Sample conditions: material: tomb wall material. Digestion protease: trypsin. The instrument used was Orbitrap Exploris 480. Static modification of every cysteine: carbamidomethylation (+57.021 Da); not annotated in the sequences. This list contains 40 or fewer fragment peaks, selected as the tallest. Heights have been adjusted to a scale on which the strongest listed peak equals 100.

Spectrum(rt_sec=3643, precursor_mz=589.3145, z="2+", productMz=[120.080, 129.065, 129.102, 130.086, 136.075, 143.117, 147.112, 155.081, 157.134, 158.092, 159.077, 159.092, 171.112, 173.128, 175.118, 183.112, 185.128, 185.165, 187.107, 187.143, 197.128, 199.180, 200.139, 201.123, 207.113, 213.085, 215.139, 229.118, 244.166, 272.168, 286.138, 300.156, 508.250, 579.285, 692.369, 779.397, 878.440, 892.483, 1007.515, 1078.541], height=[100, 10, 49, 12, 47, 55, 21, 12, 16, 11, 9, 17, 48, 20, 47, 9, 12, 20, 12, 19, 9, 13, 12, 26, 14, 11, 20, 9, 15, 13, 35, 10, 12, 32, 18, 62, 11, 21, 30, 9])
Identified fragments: no ion series assigned
Assignment: no peptide assigned
Precursor neutral mass: 1176.614 Da